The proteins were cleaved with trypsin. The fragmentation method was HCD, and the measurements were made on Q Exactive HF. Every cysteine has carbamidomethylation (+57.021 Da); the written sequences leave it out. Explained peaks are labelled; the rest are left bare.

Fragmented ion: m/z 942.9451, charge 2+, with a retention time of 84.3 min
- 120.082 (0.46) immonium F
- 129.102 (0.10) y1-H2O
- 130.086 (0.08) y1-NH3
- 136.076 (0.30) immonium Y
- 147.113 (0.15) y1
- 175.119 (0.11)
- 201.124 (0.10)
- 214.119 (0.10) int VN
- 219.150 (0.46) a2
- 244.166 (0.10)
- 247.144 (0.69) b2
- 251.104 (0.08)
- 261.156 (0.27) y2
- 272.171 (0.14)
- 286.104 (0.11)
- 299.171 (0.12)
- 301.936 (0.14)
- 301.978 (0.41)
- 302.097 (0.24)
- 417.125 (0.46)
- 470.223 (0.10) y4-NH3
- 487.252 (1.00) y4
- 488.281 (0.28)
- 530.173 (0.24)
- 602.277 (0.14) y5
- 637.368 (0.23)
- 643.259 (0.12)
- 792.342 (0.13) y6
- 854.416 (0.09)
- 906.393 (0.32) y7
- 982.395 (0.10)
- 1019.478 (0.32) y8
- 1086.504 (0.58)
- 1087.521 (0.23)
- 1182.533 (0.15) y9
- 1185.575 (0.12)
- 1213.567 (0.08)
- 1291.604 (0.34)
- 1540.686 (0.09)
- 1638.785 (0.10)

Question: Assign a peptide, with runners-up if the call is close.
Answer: VFVNDQYLNW[Trp->Kynurenin]DPENK
Assignment confidence: highly likely, 90%

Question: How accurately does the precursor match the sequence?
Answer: The computed m/z is 942.9418; the error is therefore +3.5 ppm.

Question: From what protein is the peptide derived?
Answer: Phosphoenolpyruvate carboxykinase (ATP) 2 (PCK2, B5X574), residues 238 to 252.

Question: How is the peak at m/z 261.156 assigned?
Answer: Assignment for m/z 261.156: y2, i.e. the last 2 residues (NK), charge 1+.